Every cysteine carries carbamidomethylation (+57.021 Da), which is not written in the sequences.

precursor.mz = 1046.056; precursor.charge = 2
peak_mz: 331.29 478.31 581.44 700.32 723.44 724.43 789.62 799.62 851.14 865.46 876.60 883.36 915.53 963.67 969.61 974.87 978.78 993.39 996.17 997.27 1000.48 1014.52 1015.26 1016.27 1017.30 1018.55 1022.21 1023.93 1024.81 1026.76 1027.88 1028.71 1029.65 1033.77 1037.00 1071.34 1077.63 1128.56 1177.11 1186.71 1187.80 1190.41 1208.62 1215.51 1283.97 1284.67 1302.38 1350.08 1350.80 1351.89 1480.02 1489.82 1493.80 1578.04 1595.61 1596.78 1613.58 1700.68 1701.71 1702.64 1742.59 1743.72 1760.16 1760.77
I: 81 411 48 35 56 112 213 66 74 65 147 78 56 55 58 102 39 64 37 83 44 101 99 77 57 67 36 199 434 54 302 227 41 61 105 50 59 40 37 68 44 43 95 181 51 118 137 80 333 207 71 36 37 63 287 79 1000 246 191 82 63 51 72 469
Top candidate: VLEVVETLMNSSPTIFPSK
Confidence: very likely
PTMs: none
Molecular formula: C94H155N21O30S
Calculated monoisotopic mass: 2090.0969 Da
Backbone bonds with an ion: 7 of 18
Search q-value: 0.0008
Protein match: Cell division control protein 24 (CDC24, P11433)
Location: 234-252
Species: Saccharomyces cerevisiae
Precursor neutral mass: 2090.097 Da
Marked peaks: 331.29 = y3 | 478.31 = y4 | 789.62 = y7 | 865.46 = b8-H2O | 876.60 = y8 | 883.36 = b8 | 963.67 = y9 | 1014.52 = b9 | 1037.00 = p-H2O²⁺ | 1077.63 = y10 | 1128.56 = b10 | 1190.41 = y11-H2O | 1208.62 = y11 | 1215.51 = b11 | 1284.67 = b12-H2O | 1302.38 = b12 | 1595.61 = b15-H2O | 1613.58 = b15 | 1760.77 = b16

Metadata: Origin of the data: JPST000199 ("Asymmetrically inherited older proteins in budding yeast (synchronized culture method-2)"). Source organism: Saccharomyces cerevisiae. Sample conditions: run type: fraction series; material: daughter cells; time: one synchronized cell cycle from virgin G1 cells; fraction: 4. The proteins underwent trypsin digestion. Data acquired on LTQ Orbitrap. MS2 resolution: low (0.5 m/z tolerance).